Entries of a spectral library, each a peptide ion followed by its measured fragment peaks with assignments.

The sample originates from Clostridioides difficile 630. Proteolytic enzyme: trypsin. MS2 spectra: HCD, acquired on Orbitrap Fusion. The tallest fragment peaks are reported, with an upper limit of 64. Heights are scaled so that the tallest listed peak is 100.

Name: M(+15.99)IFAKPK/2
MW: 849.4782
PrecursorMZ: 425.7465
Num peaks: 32
147.113 18 y1
155.690 7
165.678 7
169.133 77
173.428 40
173.448 58
197.127 9 b2-CH4SO
200.139 18
222.070 9
223.107 9
226.155 43 y2-H2O
228.705 8
233.131 100 a2
244.165 92 y2
261.126 11 b2
267.438 10
271.144 16
293.934 29
294.916 9
311.945 37
344.196 9 b3-CH4SO
353.902 13
354.886 37
372.262 17 y3
372.895 18
443.301 19 y4
470.281 17
499.294 10
556.317 9
590.369 55 y5
671.359 12
713.442 44
Confidence in the match: firm

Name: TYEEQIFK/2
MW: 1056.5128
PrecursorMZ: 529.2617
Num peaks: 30
147.114 18 y1
149.695 6
152.654 6
155.450 6
157.096 6
173.427 36
173.446 100
195.582 8
197.163 8
201.125 6
208.520 7
215.689 6
229.151 7
237.123 96 a2
249.123 16
260.571 6
265.119 10 b2
277.120 18
294.183 20 y2
369.143 18 int(EEQ-H2O)
387.153 23 int(EEQ)
407.266 11 y3
664.369 12 y5
665.375 20
778.458 12
779.458 15
780.479 8
793.419 35 y6
794.400 14
956.494 8
Confidence in the match: firm

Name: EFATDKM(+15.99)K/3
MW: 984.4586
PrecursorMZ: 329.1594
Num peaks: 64
145.097 19
147.113 8 y1
155.082 6
171.077 6
171.113 4
173.092 9
173.433 5
174.992 6
177.102 3
184.108 3
186.092 36
189.087 4
191.118 13
195.113 3
199.072 3
203.115 4
209.092 5
212.140 16
217.082 5
219.112 4
226.119 18
230.150 32 y2-CH4SO
231.113 100
231.150 4
237.140 3 y4-CH4SO(2+)
240.135 3
244.129 20
249.123 8 a2
259.108 5 b2-H2O
269.139 4 y4(2+)
270.109 3
276.138 10 y2-H2O
278.658 8
287.664 10 y5-CH4SO(2+)
292.656 5
294.148 33 y2
309.156 8
310.658 5 y5-H2O(2+)
319.663 14 y5(2+)
323.180 3
324.655 4
327.166 14
337.150 3
340.235 5
345.177 12
355.174 3
358.245 24 y3-CH4SO
391.165 3
409.175 3
410.204 4
422.244 14 y3
428.214 9
446.225 4
455.262 7
456.258 3
473.273 33 y4-CH4SO
499.252 3
519.259 3 y4-H2O
537.271 17 y4
556.309 5
574.320 24 y5-CH4SO
584.306 4
638.319 9 y5
645.359 5 y6-CH4SO
Confidence in the match: firm